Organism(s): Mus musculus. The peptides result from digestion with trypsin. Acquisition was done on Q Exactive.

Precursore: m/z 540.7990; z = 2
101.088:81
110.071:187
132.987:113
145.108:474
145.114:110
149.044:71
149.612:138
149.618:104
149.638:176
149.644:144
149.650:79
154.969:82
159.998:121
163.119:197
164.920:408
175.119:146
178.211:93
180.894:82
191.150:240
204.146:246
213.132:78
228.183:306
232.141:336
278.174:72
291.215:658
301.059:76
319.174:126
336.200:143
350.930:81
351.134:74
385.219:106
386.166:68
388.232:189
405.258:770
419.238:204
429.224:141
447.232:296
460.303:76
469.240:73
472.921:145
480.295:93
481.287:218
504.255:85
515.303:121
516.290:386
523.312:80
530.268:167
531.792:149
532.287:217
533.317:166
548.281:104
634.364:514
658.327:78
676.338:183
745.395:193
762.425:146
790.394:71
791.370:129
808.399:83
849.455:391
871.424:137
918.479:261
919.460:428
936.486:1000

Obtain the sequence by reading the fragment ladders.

The 2+ precursor ion, m/z 540.7990, has neutral mass 1079.583 Da.

y ladder as read from the C-terminus, with water plus a proton (19.018) as the base:
y1 291.215: +272.197 = K(+144.10)
y2 405.258: +114.043 = N
y3 533.317: +128.059 = Q
y4 634.364: +101.047 = T
y5 762.425: +128.061 = Q
y6 849.455: +87.030 = S
Between the last y ion and the whole peptide (MH+): 231.14 = S with the terminal +144.10

Beginning at a proton (1.007), read the b ions from the N-terminus:
b1 232.141: +231.134 = S with the terminal +144.10
b2 319.174: +87.033 = S
b3 447.232: +128.058 = Q
b4 548.281: +101.049 = T
b5 676.338: +128.057 = Q
What remains between the final b ion and the whole peptide (MH+, less water)? 386.24 = perhaps K(+144.10) + N (order unknown)

The assignment is (itraq4)-SSQTQNK(itraq4), and calculation gives its mass as 1079.581 Da.

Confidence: 0.99
Peak annotations: y(1) +K(itraq4) at 291.215, y(2) +N at 405.258, y(3) +Q at 533.317, y(4) +T at 634.364, y(5) +Q at 762.425, y(6) +S at 849.455, b(1) +(itraq4)-S at 232.141, b(2) +S at 319.174, b(3) +Q at 447.232, b(4) +T at 548.281, b(5) +Q at 676.338, y(2)-NH3 at 388.232, y(3)-H2O at 515.303, y(3)-NH3 at 516.290, y(5)-NH3 at 745.395, b(3)-H2O at 429.224, b(4)-H2O at 530.268, b(5)-H2O at 658.327, a(1) at 204.146, a(3) at 419.238, precursor-H2O++ at 531.792, precursor-NH3++ at 532.287, whole tag at 145.108